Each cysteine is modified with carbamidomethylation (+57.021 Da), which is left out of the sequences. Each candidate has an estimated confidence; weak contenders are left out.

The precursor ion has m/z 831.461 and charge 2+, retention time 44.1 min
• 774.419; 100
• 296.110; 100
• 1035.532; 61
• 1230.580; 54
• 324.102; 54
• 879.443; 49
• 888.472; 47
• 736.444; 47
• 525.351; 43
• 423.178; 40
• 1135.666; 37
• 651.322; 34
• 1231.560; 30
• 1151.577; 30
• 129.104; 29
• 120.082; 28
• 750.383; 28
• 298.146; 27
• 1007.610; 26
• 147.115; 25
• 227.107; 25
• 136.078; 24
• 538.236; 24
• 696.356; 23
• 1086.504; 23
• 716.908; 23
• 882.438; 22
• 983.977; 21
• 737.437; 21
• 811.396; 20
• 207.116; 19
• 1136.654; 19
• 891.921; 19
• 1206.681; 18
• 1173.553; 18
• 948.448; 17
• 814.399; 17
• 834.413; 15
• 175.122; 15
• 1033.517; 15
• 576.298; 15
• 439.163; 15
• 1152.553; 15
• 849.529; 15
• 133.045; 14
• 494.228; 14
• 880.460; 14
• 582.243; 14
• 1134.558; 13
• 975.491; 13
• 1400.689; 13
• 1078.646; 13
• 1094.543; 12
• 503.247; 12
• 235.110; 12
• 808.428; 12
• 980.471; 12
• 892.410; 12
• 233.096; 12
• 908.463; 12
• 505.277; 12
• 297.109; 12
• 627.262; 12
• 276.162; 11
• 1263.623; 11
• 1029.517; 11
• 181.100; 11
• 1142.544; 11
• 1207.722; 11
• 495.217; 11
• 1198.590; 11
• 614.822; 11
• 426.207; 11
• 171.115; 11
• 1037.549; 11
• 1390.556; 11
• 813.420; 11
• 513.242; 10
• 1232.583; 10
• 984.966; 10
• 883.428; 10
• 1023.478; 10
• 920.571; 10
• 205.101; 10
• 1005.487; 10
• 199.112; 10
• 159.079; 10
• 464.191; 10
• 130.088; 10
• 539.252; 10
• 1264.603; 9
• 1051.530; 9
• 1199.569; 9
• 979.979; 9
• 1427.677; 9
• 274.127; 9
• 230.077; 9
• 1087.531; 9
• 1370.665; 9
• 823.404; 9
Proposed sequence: SAAPEAGASALPNPPALK (0.90)
Modified residues: none
Molecular formula: C73H120N20O24
Calculated monoisotopic mass: 1660.8784 Da
Matched intensity: 15%
Bonds covered: 10 of 17
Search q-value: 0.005
Organism: Homo sapiens
Neutral mass: 1660.907 Da
Termini: one end was not made by the enzyme
Assignments: 129.104 -> y1-H2O, 130.088 -> y1-NH3, 147.115 -> y1, 159.079 -> b2, 525.351 -> y5, 716.908 -> y15²⁺, 736.444 -> y7, 849.529 -> y8, 908.463 -> b11-H2O, 920.571 -> y9, 1007.610 -> y10, 1078.646 -> y11, 1135.666 -> y12

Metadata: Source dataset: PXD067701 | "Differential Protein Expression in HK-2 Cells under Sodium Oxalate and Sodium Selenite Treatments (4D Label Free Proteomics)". Derived from Homo sapiens. The sample: strain: HK-2; material: cells; treatment: sodium oxalate. The digest was prepared with trypsin. Peptides were fragmented with HCD and the spectra were recorded on Q Exactive.